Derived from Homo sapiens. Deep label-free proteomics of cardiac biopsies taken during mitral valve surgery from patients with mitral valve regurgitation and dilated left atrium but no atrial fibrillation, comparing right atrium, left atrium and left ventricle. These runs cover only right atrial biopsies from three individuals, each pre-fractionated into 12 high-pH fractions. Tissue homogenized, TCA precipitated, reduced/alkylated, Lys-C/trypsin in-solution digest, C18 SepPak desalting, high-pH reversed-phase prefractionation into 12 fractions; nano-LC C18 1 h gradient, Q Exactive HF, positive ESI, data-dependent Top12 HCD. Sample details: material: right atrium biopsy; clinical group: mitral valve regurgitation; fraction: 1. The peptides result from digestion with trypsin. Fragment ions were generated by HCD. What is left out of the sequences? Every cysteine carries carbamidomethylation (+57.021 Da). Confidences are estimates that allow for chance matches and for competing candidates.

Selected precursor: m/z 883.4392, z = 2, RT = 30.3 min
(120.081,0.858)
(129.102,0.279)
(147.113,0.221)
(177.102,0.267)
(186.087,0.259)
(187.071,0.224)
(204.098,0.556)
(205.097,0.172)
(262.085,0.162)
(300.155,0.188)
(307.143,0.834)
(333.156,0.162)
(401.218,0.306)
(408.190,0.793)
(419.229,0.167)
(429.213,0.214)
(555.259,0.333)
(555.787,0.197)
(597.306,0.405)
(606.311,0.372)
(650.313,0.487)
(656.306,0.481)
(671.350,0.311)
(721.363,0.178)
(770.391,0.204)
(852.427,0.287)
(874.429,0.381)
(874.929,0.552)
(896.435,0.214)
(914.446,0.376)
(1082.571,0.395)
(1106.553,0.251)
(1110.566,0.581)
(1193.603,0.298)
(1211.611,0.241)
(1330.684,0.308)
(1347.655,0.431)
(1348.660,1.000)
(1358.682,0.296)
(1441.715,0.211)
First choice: HFRVTEGSPVTFTCK - firm, 99%
Mass error: +1.2 ppm | Bond coverage: 7 of 14 | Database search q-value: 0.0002 | Protein: Myopalladin (MYPN, Q86TC9) | Protein positions: 953-967 | Neutral mass: 1764.864 Da | Residues whose order the peaks leave open: H1-E6, G7-S8, P9-V10
Peak labels:
(120.081,0.858) imm(F)
(129.102,0.279) y1-H2O
(147.113,0.221) y1
(177.102,0.267) unknown
(186.087,0.259) unknown
(187.071,0.224) internal EG
(204.098,0.556) unknown
(205.097,0.172) unknown
(262.085,0.162) internal TC
(300.155,0.188) unknown
(307.143,0.834) y2
(333.156,0.162) unknown
(401.218,0.306) unknown
(408.190,0.793) y3
(419.229,0.167) unknown
(429.213,0.214) unknown
(555.259,0.333) y4
(555.787,0.197) b10 2+
(597.306,0.405) b11-H2O 2+
(606.311,0.372) b11 2+
(650.313,0.487) unknown
(656.306,0.481) y5
(671.350,0.311) unknown
(721.363,0.178) b13-H2O 2+
(770.391,0.204) b6
(852.427,0.287) y7
(874.429,0.381) precursor-H2O 2+
(874.929,0.552) precursor-NH3 2+
(896.435,0.214) b8-H2O
(914.446,0.376) b8
(1082.571,0.395) a10
(1106.553,0.251) unknown
(1110.566,0.581) b10
(1193.603,0.298) b11-H2O
(1211.611,0.241) b11
(1330.684,0.308) a12
(1347.655,0.431) unknown
(1348.660,1.000) unknown
(1358.682,0.296) b12
(1441.715,0.211) b13-H2O